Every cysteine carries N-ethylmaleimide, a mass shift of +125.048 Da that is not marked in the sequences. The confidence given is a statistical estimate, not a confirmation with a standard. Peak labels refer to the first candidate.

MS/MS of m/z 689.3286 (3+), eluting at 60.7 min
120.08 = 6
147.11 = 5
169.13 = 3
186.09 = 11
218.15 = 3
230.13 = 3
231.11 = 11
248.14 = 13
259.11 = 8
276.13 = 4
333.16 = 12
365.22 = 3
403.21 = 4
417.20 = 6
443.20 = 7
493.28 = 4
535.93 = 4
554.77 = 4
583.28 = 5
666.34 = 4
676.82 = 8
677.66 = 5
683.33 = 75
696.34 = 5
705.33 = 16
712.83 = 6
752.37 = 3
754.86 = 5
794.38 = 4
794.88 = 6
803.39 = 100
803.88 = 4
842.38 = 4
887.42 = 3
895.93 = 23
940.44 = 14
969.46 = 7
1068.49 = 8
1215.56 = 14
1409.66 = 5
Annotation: 120.08 [immonium F]; 147.11 [y1]; 186.09 [internal GQ]; 218.15 [y2]; 248.14 [a2]; 259.11 [b2-17]; 276.13 [b2]; 333.16 [b3]; 365.22 [y3]; 417.20 [b8-18^2+]; 443.20 [b4-18]; 493.28 [y4]; 554.77 [b10-18^2+]; 583.28 [b11-18^2+]; 676.82 [y11^2+]; 683.33 [precursor-18^3+]; 696.34 [b7-18]; 705.33 [y12^2+]; 712.83 [b13-18^2+]; 752.37 [y6]; 754.86 [y13^2+]; 794.88 [y14-17^2+]; 803.39 [y14^2+]; 842.38 [b15-18^2+]; 887.42 [y16-17^2+]; 895.93 [y16^2+]; 940.44 [y8]; 969.46 [y17^2+]; 1068.49 [y9]; 1215.56 [y10]; 1409.66 [y12]
Proposed sequence: QFGQPVGHFQGMQMQFAK
Probability correct: 0.99
Elemental formula: C93H136N26O24S2; Monoisotopic mass: 2064.9662 Da; Intensity explained: 90%; Bond coverage: 15 of 17; Observed mass: 2064.964 Da

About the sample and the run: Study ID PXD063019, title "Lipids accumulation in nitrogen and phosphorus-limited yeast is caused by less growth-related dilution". Species in the dataset: Yarrowia lipolytica and Rhodotorula toruloides. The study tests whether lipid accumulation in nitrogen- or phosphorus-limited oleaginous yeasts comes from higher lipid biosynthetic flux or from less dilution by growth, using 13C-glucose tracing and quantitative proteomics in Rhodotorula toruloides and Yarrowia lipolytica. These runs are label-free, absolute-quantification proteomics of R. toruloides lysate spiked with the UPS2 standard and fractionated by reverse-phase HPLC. Recorded for this sample: strain: IFO0880; material: cells; method: label-free data-dependent acquisition, Orbitrap Fusion Lumos. Protein cleavage by trypsin. The peptide ions were fragmented by HCD.